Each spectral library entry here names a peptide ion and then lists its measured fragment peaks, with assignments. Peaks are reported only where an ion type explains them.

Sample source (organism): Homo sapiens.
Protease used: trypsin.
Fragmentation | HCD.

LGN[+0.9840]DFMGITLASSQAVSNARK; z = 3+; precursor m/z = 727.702
```text
x=101.072, I=32, annotation=imm(Q)
x=120.081, I=75, annotation=imm(F)
x=129.103, I=46, annotation=y1-H2O
x=130.087, I=30, annotation=y1-NH3
x=143.118, I=16, annotation=a2
x=147.113, I=46, annotation=y1
x=171.114, I=32, annotation=b2
x=288.081, I=13, annotation=int(GN[+0.9840]D)
x=401.167, I=34, annotation=b4
x=575.324, I=52, annotation=y5
x=666.865, I=53, annotation=y13(2+)
x=674.389, I=36, annotation=y6
x=745.424, I=37, annotation=y7
x=751.916, I=80, annotation=y15(2+)
x=817.429, I=41, annotation=y16(2+)
x=890.970, I=33, annotation=y17(2+)
x=948.489, I=12, annotation=y18(2+)
x=960.509, I=32, annotation=y9
x=1005.982, I=14, annotation=y19(2+)
x=1025.999, I=13, annotation=y20-NH3(2+)
x=1034.522, I=59, annotation=y20(2+)
x=1035.016, I=100, annotation=y20(2+) isotope
x=1047.553, I=57, annotation=y10
x=1118.599, I=55, annotation=y11
```
Match confidence: 99%